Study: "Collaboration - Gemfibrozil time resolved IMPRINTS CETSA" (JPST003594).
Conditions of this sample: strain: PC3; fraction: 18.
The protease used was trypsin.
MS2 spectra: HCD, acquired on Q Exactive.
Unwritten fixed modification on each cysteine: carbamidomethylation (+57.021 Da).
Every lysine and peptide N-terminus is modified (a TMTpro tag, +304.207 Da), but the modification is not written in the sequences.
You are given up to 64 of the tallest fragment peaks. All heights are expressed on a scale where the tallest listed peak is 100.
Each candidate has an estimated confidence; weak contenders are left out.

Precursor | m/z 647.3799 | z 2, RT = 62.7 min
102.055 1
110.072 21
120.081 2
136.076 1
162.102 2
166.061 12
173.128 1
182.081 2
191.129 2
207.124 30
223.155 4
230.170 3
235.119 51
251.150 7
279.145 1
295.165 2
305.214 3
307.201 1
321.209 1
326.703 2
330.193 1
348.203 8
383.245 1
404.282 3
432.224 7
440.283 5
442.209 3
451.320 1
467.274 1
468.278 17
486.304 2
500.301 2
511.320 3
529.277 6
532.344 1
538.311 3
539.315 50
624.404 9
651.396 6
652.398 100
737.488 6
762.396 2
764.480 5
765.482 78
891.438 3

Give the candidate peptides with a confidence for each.
YALLPHLY
Confidence: confident

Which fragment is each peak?
182.081  y1
295.165  y2
432.224  y3
529.277  y4
468.278  b1
539.315  b2
652.398  b3
765.482  b4
500.301  b6++
440.283  a1
511.320  a2
624.404  a3
737.488  a4
207.124  internal-PH-CO
223.155  internal-HL-CO
235.119  internal-PH
251.150  internal-HL
348.203  internal-LPH
110.072  immonium H
136.076  immonium Y
305.214  intact tag

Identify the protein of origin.
Lysosomal alpha-glucosidase (GAA, P10253), residues 703 to 710.